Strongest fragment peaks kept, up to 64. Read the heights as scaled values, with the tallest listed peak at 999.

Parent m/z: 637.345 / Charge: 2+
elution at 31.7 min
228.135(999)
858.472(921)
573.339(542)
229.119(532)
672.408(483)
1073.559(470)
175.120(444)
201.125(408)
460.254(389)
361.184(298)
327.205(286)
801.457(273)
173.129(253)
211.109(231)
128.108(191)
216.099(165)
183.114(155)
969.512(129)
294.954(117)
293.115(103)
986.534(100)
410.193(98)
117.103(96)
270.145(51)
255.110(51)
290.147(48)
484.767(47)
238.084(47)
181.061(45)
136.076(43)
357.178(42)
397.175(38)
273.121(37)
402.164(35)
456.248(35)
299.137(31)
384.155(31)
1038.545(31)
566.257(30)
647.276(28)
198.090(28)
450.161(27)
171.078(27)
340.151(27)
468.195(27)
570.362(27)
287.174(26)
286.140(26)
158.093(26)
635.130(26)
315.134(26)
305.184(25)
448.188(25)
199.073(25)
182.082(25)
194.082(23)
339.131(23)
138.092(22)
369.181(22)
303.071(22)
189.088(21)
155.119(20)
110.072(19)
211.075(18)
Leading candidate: VTSQGEVLVADR
ID confidence: firm, 99%
Other candidates: none
Modifications: none
Calculated monoisotopic mass: 1272.6674 Da
Measured neutral mass: 1272.675 Da
Matched peaks:
  175.120 y1
  290.147 y2
  361.184 y3
  460.254 y4
  573.339 y5
  672.408 y6
  801.457 y7
  858.472 y8
  986.534 y9
  1073.559 y10
  201.125 b2
  158.093 y1-17
  273.121 y2-17
  969.512 y9-17
  484.767 y9-18^2
  183.114 b2-18
  270.145 b3-18
  173.129 a2
  171.078 int TS-18
  189.088 int TS
  198.090 int SQ-18
  211.109 int EV-18
  216.099 int SQ
  229.119 int EV
  286.140 int GEV
  315.134 int QGE
  402.164 int SQGE

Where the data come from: Sample organism: Homo sapiens. The method of fragmentation was HCD.